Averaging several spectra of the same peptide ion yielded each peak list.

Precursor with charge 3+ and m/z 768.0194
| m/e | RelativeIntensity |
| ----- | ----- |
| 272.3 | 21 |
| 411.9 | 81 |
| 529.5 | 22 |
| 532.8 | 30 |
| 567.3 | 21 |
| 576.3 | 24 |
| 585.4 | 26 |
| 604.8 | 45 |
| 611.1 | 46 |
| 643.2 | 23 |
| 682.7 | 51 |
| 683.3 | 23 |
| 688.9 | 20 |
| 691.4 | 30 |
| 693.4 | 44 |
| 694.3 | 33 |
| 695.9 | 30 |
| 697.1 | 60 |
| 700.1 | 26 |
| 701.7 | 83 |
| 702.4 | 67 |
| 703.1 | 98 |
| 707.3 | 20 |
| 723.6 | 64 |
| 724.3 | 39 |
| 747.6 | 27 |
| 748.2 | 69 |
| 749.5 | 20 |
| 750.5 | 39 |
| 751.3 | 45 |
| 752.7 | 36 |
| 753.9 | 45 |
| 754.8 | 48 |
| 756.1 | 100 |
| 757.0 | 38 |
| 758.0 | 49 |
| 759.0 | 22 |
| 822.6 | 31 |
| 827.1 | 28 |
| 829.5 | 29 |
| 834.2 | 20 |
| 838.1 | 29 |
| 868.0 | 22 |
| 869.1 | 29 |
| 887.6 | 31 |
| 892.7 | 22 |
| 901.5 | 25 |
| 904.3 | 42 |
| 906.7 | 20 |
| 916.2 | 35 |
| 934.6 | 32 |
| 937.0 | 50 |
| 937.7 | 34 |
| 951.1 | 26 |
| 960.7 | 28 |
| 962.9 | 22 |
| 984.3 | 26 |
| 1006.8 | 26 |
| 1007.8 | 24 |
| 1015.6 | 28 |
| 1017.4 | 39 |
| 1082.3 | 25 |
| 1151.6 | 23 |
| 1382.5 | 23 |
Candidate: [Dimethyl]-LSS[Phospho]S[Phospho]PQC[Carbamidomethyl]TLSGSSPPVGSLPK[Dimethyl]
P(correct): 25%
Not ruled out: [Dimethyl]-LS[Phospho]SS[Phospho]PQC[Carbamidomethyl]TLSGSSPPVGSLPK[Dimethyl], probability 20%; [Dimethyl]-LSSS[Phospho]PQC[Carbamidomethyl]TLS[Phospho]GSSPPVGSLPK[Dimethyl], probability 10%; [Dimethyl]-LSSS[Phospho]PQC[Carbamidomethyl]T[Phospho]LSGSSPPVGSLPK[Dimethyl], probability 10%; something unlisted, probability 35%
Too few site-determining ions to place the modification firmly.
Peak labels, assuming the first: 272.3 (y(2)), 529.5 (y(5)), 822.6 (y(8)), 411.9 (y(8)++), 758.0 (y(15)++), 697.1 (b(12)++), 838.1 (b(15)++), 887.6 (b(16)++), 916.2 (b(17)++), 576.3 (b(10)-H3PO4++), 604.8 (b(11)-H3PO4++), 1382.5 (b(13)-H3PO4), 1015.6 (b(20)-H3PO4++)

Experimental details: The biological source of the sample is Arabidopsis thaliana. Acquired with CID fragmentation. MS2 resolution: low (0.5 m/z tolerance).